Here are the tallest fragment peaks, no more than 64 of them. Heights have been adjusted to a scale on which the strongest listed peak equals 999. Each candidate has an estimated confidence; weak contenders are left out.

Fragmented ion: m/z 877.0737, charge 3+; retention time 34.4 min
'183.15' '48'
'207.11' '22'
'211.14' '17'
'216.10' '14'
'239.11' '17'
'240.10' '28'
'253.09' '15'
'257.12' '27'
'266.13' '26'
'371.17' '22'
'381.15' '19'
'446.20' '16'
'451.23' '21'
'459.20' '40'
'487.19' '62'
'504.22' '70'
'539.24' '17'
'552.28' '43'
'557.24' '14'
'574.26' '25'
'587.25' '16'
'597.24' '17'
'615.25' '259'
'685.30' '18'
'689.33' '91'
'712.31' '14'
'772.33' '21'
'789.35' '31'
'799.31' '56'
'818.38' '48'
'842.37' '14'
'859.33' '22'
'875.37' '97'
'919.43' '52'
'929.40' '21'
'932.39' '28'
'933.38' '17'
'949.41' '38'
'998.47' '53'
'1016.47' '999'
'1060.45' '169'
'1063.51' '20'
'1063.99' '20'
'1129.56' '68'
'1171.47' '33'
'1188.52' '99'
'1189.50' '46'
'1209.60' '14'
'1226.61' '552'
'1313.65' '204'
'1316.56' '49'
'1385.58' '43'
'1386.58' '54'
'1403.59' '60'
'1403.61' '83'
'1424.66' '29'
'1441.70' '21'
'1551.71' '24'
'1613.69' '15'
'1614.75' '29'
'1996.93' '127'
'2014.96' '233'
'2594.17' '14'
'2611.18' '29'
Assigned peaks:
m/z 451.23: y3
m/z 552.28: y4
m/z 689.33: y5
m/z 818.38: y6
m/z 919.43: y7
m/z 1016.47: y8
m/z 1129.56: y9
m/z 1226.61: y10
m/z 1313.65: y11
m/z 1441.70: y12
m/z 2014.96: y17
m/z 487.19: b4
m/z 615.25: b5
m/z 712.31: b6
m/z 875.37: b7
m/z 932.39: b8
m/z 1060.45: b9
m/z 1188.52: b10
m/z 1316.56: b11
m/z 1403.59: b12
m/z 998.47: y8-H2O
m/z 1209.60: y10-NH3
m/z 1424.66: y12-NH3
m/z 1996.93: y17-H2O
m/z 1063.51: y18-NH3 2+
m/z 597.24: b5-H2O
m/z 1171.47: b10-NH3
m/z 1385.58: b12-H2O
m/z 1386.58: b12-NH3
m/z 207.11: a2
m/z 459.20: a4
m/z 587.25: a5
m/z 183.15: internal PL-CO
m/z 211.14: internal PL
m/z 216.10: internal QS
m/z 239.11: internal HT
m/z 253.09: internal DH
m/z 257.12: internal QQ
m/z 266.13: internal HQ
m/z 381.15: internal DHQ
m/z 446.20: internal QPYG
m/z 574.26: internal PYGQQ
Likeliest peptide: AYDHQPYGQQQSPLPTEHTFER [very strong]
Modifications: none
Molecular formula: C116H165N33O38
Monoisotopic mass: 2628.1993 Da
Cleavages seen: 16 of 21
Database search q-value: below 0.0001
Protein match: NDT80 domain-containing protein (SMACR_01666, A0A8S9A2E5)
Location: 251-272
Protein's organism: Sordaria macrospora

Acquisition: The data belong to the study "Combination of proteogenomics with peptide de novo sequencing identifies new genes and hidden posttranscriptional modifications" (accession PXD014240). Organism: Sordaria macrospora. Protein digestion was performed with trypsin.